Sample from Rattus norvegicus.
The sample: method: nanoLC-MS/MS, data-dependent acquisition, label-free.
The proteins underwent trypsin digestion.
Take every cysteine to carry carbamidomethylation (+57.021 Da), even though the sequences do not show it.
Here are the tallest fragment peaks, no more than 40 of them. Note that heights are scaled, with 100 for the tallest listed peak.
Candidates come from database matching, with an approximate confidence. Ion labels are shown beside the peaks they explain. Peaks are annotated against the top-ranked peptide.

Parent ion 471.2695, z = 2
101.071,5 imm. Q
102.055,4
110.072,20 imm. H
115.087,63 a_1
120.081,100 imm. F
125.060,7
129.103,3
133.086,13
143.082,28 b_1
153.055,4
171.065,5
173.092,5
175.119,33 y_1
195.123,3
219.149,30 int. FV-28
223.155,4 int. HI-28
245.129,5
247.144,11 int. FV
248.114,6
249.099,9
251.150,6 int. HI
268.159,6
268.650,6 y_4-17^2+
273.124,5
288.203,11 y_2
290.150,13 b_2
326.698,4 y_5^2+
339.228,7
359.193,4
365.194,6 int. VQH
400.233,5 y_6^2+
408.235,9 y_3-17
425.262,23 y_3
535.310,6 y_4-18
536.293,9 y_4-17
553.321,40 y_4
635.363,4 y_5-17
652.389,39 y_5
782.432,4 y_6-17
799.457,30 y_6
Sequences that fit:
- (carb)-VFVQHIR (confidence 0.85)
Mods: carbamylation on the N-terminus; Elemental formula: C43H68N14O10; Precursor mass error: +0.2 ppm; Intensity explained: 86%; Bond coverage: 6 of 6